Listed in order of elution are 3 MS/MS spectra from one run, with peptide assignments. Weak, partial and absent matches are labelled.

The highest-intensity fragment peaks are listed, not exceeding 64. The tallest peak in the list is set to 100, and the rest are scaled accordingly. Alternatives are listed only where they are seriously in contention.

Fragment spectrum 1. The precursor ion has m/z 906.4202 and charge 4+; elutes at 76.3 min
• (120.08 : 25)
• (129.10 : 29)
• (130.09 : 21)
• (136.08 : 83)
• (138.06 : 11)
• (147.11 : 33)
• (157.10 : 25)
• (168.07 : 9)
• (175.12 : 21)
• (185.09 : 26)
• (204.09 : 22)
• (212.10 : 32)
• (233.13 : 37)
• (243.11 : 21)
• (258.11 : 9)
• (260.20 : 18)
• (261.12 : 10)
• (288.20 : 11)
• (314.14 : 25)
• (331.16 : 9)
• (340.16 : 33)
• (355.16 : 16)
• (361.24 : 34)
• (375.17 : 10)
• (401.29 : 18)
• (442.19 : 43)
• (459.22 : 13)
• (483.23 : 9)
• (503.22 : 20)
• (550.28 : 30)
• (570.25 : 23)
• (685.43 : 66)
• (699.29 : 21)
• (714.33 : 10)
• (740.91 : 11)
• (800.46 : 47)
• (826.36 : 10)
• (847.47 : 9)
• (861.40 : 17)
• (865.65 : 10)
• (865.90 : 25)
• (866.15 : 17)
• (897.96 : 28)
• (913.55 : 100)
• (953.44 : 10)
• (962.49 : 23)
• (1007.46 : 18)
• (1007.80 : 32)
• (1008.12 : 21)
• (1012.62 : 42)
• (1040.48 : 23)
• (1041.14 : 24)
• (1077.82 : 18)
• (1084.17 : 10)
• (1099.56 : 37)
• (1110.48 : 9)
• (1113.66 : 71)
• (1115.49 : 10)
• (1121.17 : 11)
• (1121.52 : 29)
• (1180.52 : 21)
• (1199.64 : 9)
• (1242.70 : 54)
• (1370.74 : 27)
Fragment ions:
imm(Y)	136.08
a2	233.13
y9	1099.56
y3	361.24
y1	147.11
int(PNQ)	340.16
y9 2+	550.28
y27 3+ isotope	1121.52
y1-H2O	129.10
imm(F)	120.08
y25 3+	1040.48
y8	962.49
y1-NH3	130.09
b2-H2O	243.11
b4	503.22
y2	260.20
y24 3+	1007.46
y27 3+	1121.17
b11 2+	714.33
b3	375.17
b2	261.12
y7	847.47
Sequence: YPNQVYYRPMDEYSNQNNFVHDC[+57.0215]VNITIK picked at isotope +1
Match probability: 0.90
Alternative assignments: none in contention
Matched intensity: 35%; Taxon: Homo sapiens

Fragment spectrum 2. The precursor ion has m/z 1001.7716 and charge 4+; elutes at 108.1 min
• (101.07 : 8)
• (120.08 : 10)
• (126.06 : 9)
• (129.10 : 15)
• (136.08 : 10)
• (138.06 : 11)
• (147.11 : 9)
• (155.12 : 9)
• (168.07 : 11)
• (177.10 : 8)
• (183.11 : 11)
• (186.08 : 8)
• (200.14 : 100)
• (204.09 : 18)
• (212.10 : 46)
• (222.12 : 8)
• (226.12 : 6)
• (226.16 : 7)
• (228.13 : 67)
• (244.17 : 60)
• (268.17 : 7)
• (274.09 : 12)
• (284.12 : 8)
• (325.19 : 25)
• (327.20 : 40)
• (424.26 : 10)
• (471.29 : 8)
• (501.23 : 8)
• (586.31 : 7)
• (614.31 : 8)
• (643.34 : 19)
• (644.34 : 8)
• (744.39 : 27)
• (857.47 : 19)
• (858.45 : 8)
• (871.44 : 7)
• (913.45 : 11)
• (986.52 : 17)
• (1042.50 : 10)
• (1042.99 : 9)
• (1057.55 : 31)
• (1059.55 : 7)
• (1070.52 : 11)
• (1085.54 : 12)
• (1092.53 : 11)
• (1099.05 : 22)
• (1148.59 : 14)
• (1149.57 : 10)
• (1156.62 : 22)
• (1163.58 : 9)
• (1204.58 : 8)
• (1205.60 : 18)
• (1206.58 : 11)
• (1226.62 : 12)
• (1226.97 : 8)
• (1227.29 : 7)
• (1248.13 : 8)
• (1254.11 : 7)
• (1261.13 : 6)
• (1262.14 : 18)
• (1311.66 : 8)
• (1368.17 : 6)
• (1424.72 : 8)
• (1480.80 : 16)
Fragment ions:
a2	200.14
b2	228.13
y2	244.17
int(PN)	212.10
b3	327.20
y10	1057.55
y7	744.39
int(NIP)	325.19
y11	1156.62
y8	857.47
y6	643.34
b25 2+	1262.14
b24 2+	1205.60
y9	986.52
y14	1480.80
y1-H2O	129.10
imm(F)	120.08
int(PNIV)	424.26
y1	147.11
y4	471.29
imm(Q)	101.07
int(LGP)	268.17
y2-H2O	226.16
int(PQ)	226.12
Sequence: NLVGPQSIEGGAHEGLQHLGPFGNIPNIVAELTGDNIPK picked at isotope +1
Match probability: 0.85
Alternative assignments: none in contention
Matched intensity: 61%; Taxon: Homo sapiens

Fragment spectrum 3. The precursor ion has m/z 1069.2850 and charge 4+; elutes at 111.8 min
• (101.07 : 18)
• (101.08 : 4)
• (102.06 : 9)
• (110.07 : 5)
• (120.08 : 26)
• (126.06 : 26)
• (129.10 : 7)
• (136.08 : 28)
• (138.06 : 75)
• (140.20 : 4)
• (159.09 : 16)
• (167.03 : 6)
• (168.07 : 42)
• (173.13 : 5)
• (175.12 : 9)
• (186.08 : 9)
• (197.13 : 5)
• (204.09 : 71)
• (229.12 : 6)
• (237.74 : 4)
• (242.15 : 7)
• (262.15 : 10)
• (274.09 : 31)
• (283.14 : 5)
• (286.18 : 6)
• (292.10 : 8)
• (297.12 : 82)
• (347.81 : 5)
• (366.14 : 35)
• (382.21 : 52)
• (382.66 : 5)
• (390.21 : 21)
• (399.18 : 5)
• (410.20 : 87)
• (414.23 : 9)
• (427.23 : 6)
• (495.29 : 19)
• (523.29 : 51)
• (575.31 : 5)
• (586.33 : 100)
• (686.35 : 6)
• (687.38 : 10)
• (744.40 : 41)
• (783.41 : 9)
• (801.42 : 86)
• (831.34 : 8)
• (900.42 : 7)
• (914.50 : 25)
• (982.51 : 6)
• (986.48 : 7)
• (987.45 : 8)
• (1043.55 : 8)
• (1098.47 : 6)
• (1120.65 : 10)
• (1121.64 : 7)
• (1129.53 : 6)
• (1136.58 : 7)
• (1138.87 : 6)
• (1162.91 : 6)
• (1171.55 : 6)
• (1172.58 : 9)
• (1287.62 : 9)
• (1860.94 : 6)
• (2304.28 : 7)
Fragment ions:
y5	586.33
b4-NH3	410.20
y8	801.42
b3-NH3	297.12
b5-NH3	523.29
y7	744.40
imm(Y)	136.08
y9	914.50
y3	390.21
a1	101.07
imm(W)	159.09
y6	687.38
y2	262.15
int(LTAQ)	414.23
imm(E)	102.06
y11	1172.58
y1	175.12
y12	1287.62
y8-H2O	783.41
y10	1043.55
int(QI)	242.15
b8-NH3	986.48
int(EV)	229.12
b10-NH3	1171.55
b6-NH3	686.35
b4	427.23
int(PV)	197.13
Sequence: QGQIIYNWQGAQSTQDEVAASAILTAQLDEELGGTPVQSR picked at isotope +1
Match probability: 0.80
Alternative assignments: none in contention

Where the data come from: The sample comes from Homo sapiens. Experimental condition: material: cerebrospinal fluid; method: label-free nanoLC-MS/MS, Q Exactive DDA Top12. Tandem mass spectra were obtained by HCD.